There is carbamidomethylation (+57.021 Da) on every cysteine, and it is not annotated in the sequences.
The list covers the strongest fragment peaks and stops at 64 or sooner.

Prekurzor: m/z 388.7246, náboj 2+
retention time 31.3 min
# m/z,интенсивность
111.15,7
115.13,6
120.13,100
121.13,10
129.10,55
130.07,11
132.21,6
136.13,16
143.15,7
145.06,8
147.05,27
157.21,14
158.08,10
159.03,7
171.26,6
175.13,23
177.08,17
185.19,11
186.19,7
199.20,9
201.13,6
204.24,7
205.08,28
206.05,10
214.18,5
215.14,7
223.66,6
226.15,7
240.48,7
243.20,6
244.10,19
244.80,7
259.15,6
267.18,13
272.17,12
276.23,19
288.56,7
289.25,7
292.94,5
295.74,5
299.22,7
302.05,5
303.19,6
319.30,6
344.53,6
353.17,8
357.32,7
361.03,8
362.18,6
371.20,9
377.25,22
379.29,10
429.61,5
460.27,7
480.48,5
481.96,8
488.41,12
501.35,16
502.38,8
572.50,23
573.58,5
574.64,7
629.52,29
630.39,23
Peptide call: FGAIVNR
Confidence in the match: 95%
Modifications: none | Theoretical neutral mass: 775.4341 Da | Precursor mass error: +0.7 ppm | Share of listed intensity explained: 27% | Cleavages seen: 5 of 6 | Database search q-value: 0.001 | Stretches of unproven order: I4-V5
Annotated peaks:
m/z 175.13: y1
m/z 289.25: y2
m/z 501.35: y4
m/z 572.50: y5
m/z 629.52: y6
m/z 205.08: b2
m/z 276.23: b3
m/z 488.41: b5
m/z 157.21: y1-H2O
m/z 272.17: y2-NH3
m/z 177.08: a2
m/z 371.20: b4-H2O or y3-NH3
m/z 573.58: y5+i

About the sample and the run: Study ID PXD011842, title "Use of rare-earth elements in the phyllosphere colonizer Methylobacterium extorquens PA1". Sample source (organism): Methylorubrum extorquens PA1. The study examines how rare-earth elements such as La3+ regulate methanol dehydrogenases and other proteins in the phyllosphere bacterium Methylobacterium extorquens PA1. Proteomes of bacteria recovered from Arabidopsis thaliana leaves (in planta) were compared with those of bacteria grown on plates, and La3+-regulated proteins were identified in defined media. Recorded for this sample: strain: PA1; material: bacterial cells. Protease used: trypsin. The mass spectrometer used was Orbitrap Fusion, with HCD as the fragmentation method. Low-resolution MS/MS; allow 0.5 m/z on fragment masses.